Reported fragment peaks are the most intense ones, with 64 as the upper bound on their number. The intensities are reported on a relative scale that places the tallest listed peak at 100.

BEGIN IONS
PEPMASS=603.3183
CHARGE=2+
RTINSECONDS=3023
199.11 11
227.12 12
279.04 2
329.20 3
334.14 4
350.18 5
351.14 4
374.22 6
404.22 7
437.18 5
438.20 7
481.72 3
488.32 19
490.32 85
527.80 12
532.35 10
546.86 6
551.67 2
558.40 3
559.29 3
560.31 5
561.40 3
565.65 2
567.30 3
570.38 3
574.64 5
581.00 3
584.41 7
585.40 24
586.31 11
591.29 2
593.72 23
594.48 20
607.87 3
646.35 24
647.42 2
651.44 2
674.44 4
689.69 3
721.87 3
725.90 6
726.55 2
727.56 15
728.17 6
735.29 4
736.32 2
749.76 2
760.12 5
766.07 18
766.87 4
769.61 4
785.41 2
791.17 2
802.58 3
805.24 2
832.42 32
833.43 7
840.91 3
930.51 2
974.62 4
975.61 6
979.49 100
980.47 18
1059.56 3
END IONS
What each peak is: y4 (404.22); y6 +NQ (646.35); y7 +W (832.42); y8 +F (979.49); y8^2+ (490.32); b2 +LI (227.12); b3 +F (374.22); b4 +W (560.31); b5 +N (674.44); b6 +Q (802.58); b8 +GA (930.51); b9 +E (1059.56); y3-H2O (329.20); b6-NH3 (785.41); a2 (199.11); y5 or a4 (532.35); b4 M+1 (561.40); y6 M+1 (647.42); y7 M+1 (833.43); y8 M+1 (980.47)
Possible peptides:
#1 LIFWNQGAEK - confident, 99%
Mods: none
Elemental formula: C57H84N14O15
Theoretical neutral mass: 1204.6241 Da
Precursor error: -1.7 ppm
Bond coverage: 7 of 9
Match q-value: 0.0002
Stretches of unproven order: G7-A8

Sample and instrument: Conditions of this sample: run type: fraction series; organism: Methanosaeta and Candidatus Velamenicoccus archaeovorus (enrichment culture); material: cells; medium: methanogenic medium with limonene as carbon source; extract: 10 000 S pellet (10kS cells); fraction: gel slice 01. Protease: trypsin. Mass spectrometer: LTQ Orbitrap Velos. Fragmentation method: CID. Low-resolution MS/MS; allow 0.5 m/z on fragment masses.